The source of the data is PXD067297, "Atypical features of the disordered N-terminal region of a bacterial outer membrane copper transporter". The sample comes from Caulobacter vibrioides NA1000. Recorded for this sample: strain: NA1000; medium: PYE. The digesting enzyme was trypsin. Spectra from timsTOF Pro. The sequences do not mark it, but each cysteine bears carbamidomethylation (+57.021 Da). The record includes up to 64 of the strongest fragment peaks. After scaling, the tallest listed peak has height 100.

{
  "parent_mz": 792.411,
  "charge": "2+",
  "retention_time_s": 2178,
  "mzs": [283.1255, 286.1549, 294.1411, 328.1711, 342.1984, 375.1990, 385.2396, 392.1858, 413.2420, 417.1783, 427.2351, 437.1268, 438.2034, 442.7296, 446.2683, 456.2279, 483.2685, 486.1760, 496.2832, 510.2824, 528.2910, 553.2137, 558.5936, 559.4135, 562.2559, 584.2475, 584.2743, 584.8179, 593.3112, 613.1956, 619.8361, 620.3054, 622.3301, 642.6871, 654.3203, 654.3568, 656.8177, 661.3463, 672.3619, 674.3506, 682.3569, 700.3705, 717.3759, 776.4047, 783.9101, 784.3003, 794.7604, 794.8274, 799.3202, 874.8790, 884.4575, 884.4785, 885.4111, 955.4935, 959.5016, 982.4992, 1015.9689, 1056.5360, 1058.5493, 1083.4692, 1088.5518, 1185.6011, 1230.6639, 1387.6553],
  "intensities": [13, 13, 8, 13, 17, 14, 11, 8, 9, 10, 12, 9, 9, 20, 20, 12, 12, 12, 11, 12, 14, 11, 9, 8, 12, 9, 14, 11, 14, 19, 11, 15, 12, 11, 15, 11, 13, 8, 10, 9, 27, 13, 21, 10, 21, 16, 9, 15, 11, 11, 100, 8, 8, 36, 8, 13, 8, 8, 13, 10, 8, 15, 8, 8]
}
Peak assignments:
884.4575 → y10
442.7296 → y10++
955.4935 → y11 +A
1056.5360 → y12 +T
342.1984 → b3 +ELV
528.2910 → b4 +W
700.3705 → b6 +TA
982.4992 → b10
682.3569 → b6-H2O
783.9101 → precursor-NH3++
Top hit: ELVWTAPAGGAAVEGR 90%
Elemental formula: C70H110N20O22
Calculated monoisotopic mass: 1582.8104 Da
Intensity explained: 30%
Backbone bonds with an ion: 5 of 15
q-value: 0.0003
Neutral mass: 1582.807 Da
Residues the ladder does not order: E1-V3, P7-G10, A11-R16